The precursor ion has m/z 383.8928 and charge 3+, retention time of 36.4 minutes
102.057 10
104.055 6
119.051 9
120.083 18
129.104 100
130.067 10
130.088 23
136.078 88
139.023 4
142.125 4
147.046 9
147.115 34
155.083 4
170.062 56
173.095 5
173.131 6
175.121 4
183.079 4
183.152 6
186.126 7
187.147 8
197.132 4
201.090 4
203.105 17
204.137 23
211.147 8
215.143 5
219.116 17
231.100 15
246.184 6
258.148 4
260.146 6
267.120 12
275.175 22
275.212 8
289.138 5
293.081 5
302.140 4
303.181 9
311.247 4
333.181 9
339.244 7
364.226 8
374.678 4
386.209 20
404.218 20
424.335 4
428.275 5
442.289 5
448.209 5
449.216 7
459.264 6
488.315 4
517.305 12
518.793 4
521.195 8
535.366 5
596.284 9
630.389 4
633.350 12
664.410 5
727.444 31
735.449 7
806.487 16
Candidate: ITEAAEFIKK [near certain, 99%]
Chemical formula: C53H88N12O16
Intensity explained: 31%
Bonds covered: 8 of 9
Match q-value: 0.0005
Source protein: Purine nucleoside phosphorylase (RAK27_17435, A0AAW9K6X1)
Species: Carnobacterium maltaromaticum
Observed mass: 1148.657 Da
Annotated peaks: y1 at 147.115, y2 at 275.212, y4 at 535.366, y5 at 664.410, y6 at 735.449, y7 at 806.487, y9^2 at 518.793, b2 at 215.143, y1-H2O at 129.104, y1-NH3 at 130.088, y8-H2O^2 at 459.264, b2-H2O at 197.132, a2 at 187.147, imm. E at 102.057, imm. F at 120.083
Likely also present: YMKPLIEAGK (3+), giving y2 at 204.137, y3 at 275.175, y4 at 404.218, y5 at 517.305, y6 at 630.389, b5 at 633.350, y7 at 727.444

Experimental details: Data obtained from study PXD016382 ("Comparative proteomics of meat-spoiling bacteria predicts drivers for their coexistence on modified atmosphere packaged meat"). Digest: trypsin. Precursors were fragmented using HCD; instrument: Q Exactive HF-X.